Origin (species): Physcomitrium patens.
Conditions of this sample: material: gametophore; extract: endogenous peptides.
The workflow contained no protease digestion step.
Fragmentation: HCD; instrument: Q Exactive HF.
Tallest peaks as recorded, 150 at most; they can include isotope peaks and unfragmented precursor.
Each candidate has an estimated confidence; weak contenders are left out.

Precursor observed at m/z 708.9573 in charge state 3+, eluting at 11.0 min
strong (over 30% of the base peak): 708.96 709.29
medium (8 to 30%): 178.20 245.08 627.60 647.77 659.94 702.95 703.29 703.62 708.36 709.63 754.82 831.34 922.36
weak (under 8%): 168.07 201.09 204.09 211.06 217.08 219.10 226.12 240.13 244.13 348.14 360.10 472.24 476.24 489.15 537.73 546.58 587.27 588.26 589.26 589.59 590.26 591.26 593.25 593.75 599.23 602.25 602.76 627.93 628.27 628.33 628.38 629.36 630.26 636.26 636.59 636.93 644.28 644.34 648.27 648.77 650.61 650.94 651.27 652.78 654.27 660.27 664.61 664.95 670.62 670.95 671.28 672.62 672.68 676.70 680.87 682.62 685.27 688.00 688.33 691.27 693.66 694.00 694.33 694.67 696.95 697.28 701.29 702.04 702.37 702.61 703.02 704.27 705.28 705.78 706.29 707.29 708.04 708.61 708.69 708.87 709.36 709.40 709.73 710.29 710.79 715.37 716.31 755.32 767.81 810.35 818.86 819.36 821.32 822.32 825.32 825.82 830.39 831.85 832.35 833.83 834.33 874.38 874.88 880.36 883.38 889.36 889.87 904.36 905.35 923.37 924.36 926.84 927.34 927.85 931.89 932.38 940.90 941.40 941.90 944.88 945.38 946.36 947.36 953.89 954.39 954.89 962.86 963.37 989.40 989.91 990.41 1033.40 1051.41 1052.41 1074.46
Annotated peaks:
219.10  y2
348.14  y3
476.24  y4
591.26  y5
706.29  y6
821.32  y7
922.36  y8
1051.41  y9
590.26  y10++
647.77  y11++
754.82  y13++
818.86  y14++
883.38  y15++
589.26  y15+++
940.90  y16++
627.60  y16+++
670.62  y17+++
245.08  b2
360.10  b3
489.15  b4
716.31  b6
831.34  b7
946.36  b8
1074.46  b9
537.73  b9++
602.25  b10++
652.78  b11++
767.81  b13++
825.32  b14++
889.36  b15++
953.89  b16++
989.40  b17++
201.09  y2-H2O
904.36  y8-H2O
1033.40  y9-H2O
810.35  y14-NH3++
874.38  y15-H2O++
931.89  y16-H2O++
599.23  b5-H2O
593.25  b10-H2O++
701.29  b12-H2O++
880.36  b15-H2O++
944.88  b16-H2O++
217.08  a2
702.95  prec-H2O+++
708.96  prec+++
244.13  int. DK
472.24  int. DEKV
589.59  y15+++ isotope
593.75  b10-H2O++ isotope
602.76  b10++ isotope
627.93  y16+++ isotope
628.27  y16+++ 2nd isotope
648.27  y11++ isotope
648.77  y11++ 2nd isotope
670.95  y17+++ isotope
671.28  y17+++ 2nd isotope
703.29  prec-H2O+++ isotope
703.62  prec-H2O+++ 2nd isotope
707.29  y6 isotope
709.29  prec+++ isotope
709.63  prec+++ 2nd isotope
755.32  y13++ isotope
819.36  y14++ isotope
822.32  y7 isotope
825.82  b14++ isotope
832.35  b7 isotope
874.88  y15-H2O++ isotope
889.87  b15++ isotope
923.37  y8 isotope
941.40  y16++ isotope
941.90  y16++ 2nd isotope
945.38  b16-H2O++ isotope
954.39  b16++ isotope
954.89  b16++ 2nd isotope
989.91  b17++ isotope
990.41  b17++ 2nd isotope
1052.41  y9 isotope
Hits:
1. DEDEKVDDKETDDDKEAE | 99%
Modified residues: none | Chemical formula: C83H129N21O44 | Precursor error: -0.1 ppm | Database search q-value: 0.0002 | Protein: Endoplasmin homolog (LOC112291538, A9SVT7) | Species: Physcomitrium patens